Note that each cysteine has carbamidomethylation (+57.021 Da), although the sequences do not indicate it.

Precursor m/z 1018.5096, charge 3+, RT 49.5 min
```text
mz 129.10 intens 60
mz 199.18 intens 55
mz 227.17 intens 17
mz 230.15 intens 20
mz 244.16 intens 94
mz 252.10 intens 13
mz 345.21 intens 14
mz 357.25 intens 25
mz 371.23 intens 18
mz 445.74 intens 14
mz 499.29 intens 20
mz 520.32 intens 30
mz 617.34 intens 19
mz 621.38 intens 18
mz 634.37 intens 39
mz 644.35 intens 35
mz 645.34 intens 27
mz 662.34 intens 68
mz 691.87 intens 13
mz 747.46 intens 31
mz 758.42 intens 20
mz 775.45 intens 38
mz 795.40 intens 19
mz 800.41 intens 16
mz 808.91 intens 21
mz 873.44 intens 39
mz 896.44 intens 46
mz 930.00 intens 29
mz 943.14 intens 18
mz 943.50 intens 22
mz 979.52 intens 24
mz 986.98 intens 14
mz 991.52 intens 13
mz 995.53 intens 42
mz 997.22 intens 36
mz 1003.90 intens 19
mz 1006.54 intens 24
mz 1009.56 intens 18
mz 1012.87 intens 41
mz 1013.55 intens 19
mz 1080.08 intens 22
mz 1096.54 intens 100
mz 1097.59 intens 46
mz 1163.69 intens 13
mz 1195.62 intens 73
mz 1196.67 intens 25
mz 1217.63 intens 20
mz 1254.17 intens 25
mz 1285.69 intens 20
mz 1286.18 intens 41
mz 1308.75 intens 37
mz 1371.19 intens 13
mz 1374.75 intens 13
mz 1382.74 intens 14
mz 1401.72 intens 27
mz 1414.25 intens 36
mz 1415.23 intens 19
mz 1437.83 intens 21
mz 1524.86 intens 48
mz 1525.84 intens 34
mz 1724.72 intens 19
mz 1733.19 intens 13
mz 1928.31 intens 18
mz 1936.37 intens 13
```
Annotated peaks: y2+ +PK (244.16), y3+ +T (345.21), y7+ (795.40), y8+ +T (896.44), y10+ +TV (1096.54), y11+ +V (1195.62), b2+ +II (227.17), b4+ +SG (371.23), b6+ +IH (621.38), b15++ (808.91), y1-H2O+ (129.10), a2+ (199.18)
Call: IISGIHM(ox)QTSESTKSELVTVTESFSTPK (confidence 0.90)
Explained intensity: 29% | Bond coverage: 10 of 27 | Protein match: Platelet endothelial cell adhesion molecule (PECAM1, P16284) | Position in protein: 210-237 | Protein's organism: Homo sapiens | Neutral mass: 3052.507 Da | Order not fixed by the main ion series: S3-G4, I5-H6, M7-S15, E16-L17, T19-V20, E22-S25, P27-K28

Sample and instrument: Species sampled: Homo sapiens. Enzyme: trypsin. MS/MS fragmentation: HCD.